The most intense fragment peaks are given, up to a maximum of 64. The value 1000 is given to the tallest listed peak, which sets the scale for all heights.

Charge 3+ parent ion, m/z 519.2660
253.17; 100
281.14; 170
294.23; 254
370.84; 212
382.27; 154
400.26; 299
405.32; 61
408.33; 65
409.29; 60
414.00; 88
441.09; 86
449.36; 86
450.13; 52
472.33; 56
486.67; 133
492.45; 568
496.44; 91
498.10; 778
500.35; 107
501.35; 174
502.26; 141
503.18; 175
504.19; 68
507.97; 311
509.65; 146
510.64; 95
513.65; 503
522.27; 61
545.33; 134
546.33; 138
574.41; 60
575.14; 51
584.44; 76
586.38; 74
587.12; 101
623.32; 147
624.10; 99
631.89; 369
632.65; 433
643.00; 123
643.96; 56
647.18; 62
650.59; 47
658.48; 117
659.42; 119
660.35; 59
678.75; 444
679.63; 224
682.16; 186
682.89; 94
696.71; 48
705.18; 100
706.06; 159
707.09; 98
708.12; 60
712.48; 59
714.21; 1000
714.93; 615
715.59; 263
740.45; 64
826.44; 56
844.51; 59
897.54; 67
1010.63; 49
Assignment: KAALEAQNALHN[Deamidated]M[Oxidation]K
Probability: 98%
PTMs: deamidation on N12 and oxidation on M13
Explained intensity: 36%
Cleavages seen: 11 of 13
Stretches of unproven order: A3-L4, M13-K14
Explained peaks:
253.17; 100 "b3-H2O"
281.14; 170 "unknown"
294.23; 254 "y2"
370.84; 212 "unknown"
382.27; 154 "unknown"
400.26; 299 "unknown"
405.32; 61 "unknown"
408.33; 65 "unknown"
409.29; 60 "unknown"
414.00; 88 "b8^2"
441.09; 86 "unknown"
449.36; 86 "b9^2"
450.13; 52 "unknown"
472.33; 56 "unknown"
486.67; 133 "y8^2"
492.45; 568 "unknown"
496.44; 91 "b5-NH3"
498.10; 778 "unknown"
500.35; 107 "unknown"
501.35; 174 "unknown"
502.26; 141 "unknown"
503.18; 175 "unknown"
504.19; 68 "unknown"
507.97; 311 "unknown"
509.65; 146 "unknown"
510.64; 95 "unknown"
513.65; 503 "p-H2O^3"
522.27; 61 "y9^2"
545.33; 134 "unknown"
546.33; 138 "y4"
574.41; 60 "b11^2"
575.14; 51 "unknown"
584.44; 76 "b6"
586.38; 74 "unknown"
587.12; 101 "y10^2"
623.32; 147 "unknown"
624.10; 99 "unknown"
631.89; 369 "b12^2"
632.65; 433 "unknown"
643.00; 123 "unknown"
643.96; 56 "unknown"
647.18; 62 "unknown"
650.59; 47 "unknown"
658.48; 117 "unknown"
659.42; 119 "y5"
660.35; 59 "y5+i"
678.75; 444 "y12^2"
679.63; 224 "unknown"
682.16; 186 "unknown"
682.89; 94 "unknown"
696.71; 48 "unknown"
705.18; 100 "unknown"
706.06; 159 "unknown"
707.09; 98 "unknown"
708.12; 60 "unknown"
712.48; 59 "b7"
714.21; 1000 "y13^2"
714.93; 615 "unknown"
715.59; 263 "unknown"
740.45; 64 "unknown"
826.44; 56 "b8"
844.51; 59 "y7"
897.54; 67 "b9"
1010.63; 49 "b10"

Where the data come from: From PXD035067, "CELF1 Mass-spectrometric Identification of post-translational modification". In terms of species, the sample is from Homo sapiens. Recorded for this sample: strain: MCF-10A; material: cells, GFP-CELF1 immunoprecipitate gel band; genotype: overexpression of GFP-tagged wild-type CELF1; extract: trypsin digest. The proteins were cleaved with trypsin. Run on Orbitrap Fusion Lumos, fragmented with CID. Fragments were measured at unit resolution, so match them within 0.5 m/z.